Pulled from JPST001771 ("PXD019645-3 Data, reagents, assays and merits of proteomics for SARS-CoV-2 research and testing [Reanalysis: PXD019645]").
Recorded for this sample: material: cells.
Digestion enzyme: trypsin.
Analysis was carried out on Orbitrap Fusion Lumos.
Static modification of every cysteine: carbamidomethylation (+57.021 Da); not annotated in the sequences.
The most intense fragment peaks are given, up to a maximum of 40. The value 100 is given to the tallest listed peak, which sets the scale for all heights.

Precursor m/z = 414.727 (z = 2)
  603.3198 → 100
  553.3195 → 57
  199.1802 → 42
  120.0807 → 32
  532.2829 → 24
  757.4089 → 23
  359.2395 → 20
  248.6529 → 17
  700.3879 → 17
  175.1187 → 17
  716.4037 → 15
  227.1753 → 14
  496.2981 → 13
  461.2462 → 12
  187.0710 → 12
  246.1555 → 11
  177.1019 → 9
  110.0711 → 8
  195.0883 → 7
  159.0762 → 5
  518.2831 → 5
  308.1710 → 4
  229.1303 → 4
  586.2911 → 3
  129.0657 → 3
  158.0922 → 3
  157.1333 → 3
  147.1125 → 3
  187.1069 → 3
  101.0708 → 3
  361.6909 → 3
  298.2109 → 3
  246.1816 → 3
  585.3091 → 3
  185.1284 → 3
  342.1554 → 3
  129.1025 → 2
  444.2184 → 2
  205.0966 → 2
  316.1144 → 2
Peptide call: AGFGHLAR (prob. 99%)
PTMs: none | Monoisotopic mass: 827.4402 Da | Matched intensity: 50% | Bond coverage: 7 of 7 | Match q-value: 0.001 | Neutral mass: 827.439 Da | Residues the ladder does not order: none
Peak labels:
553.32,y5
120.08,imm. F
757.41,y7
359.24,y3
248.65,y4²⁺
700.39,y6
175.12,y1
496.30,y4
246.16,y2
177.10,internal GF-CO
110.07,imm. H
195.09,internal GH
308.17,internal GHL
229.13,y2-NH3
129.07,b2
158.09,y1-NH3
157.13,internal LA-CO
101.07,a2
185.13,internal LA
342.16,internal FGH
205.10,internal GF
Looks chimeric with: LLAASQAR/2 at m/z 415.25, with b2 227.18, b3 298.21, y4 461.25, y5 532.28, y6 603.32, y7 716.40